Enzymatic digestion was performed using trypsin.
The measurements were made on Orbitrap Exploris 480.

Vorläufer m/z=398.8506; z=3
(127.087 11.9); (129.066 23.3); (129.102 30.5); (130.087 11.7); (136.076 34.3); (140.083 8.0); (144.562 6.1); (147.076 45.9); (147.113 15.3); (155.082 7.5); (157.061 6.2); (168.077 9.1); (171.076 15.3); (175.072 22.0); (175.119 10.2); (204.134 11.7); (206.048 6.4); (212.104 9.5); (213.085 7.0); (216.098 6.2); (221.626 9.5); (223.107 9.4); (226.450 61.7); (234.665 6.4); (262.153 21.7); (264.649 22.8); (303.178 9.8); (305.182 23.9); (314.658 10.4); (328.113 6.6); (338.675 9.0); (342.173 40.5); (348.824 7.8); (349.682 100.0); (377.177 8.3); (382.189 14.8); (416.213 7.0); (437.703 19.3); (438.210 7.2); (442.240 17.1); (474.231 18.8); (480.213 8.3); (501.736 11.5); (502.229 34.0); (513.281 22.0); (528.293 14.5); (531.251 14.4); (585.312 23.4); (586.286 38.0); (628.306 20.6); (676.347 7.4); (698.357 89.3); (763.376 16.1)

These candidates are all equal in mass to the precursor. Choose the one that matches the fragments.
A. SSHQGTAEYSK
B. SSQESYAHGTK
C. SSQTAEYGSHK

Select B (SSQESYAHGTK). Matching b and y ions: 2 for A, 10 for B and 2 for C.

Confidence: 99%
What each peak is:
147.11	y1
305.18	y3
442.24	y4
221.63	y4^2
513.28	y5
676.35	y6
338.68	y6^2
763.38	y7
382.19	y7^2
175.07	b2
129.10	y1-H2O
130.09	y1-NH3
437.70	y8-H2O^2
501.74	y9-H2O^2
502.23	y9-NH3^2
157.06	b2-H2O
147.08	a2
136.08	immonium Y